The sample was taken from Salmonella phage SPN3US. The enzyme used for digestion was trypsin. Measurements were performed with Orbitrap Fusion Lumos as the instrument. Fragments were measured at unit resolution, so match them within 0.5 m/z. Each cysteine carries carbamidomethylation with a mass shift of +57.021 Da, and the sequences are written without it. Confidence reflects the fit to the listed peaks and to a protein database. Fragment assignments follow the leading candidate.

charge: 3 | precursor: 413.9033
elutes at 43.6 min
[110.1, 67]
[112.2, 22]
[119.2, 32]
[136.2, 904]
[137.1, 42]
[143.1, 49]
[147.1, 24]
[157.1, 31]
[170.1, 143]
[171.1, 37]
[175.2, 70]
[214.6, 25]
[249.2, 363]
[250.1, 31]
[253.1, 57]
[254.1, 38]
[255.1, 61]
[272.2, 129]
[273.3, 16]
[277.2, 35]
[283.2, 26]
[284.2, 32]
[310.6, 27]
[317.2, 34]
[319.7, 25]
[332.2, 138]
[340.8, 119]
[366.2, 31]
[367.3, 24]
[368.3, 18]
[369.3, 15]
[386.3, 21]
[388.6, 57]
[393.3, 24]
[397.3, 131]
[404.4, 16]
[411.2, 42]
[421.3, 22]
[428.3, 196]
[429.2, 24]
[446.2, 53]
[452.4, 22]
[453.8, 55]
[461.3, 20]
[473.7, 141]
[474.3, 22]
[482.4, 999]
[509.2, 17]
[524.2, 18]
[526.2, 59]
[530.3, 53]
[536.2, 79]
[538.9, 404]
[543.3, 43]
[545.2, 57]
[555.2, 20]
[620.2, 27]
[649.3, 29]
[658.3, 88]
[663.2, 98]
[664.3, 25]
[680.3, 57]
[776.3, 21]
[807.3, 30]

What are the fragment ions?
175.2 y1 +R | 272.2 y2 +P | 428.3 y3 +R | 543.3 y4 +D | 680.3 y5 +H | 340.8 y5++ | 397.3 y6++ +I | 453.8 y7++ +L | 482.4 y8++ +G | 538.9 y9++ +L | 277.2 b2 +YL | 663.2 y5-NH3 | 249.2 a2 | 473.7 y8-H2O++ or y8-NH3++ | 110.1 imm H | 136.2 imm Y | 664.3 y5-NH3 13C

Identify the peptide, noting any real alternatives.
1. YLGLIHDRPR	99%

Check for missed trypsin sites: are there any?
None present.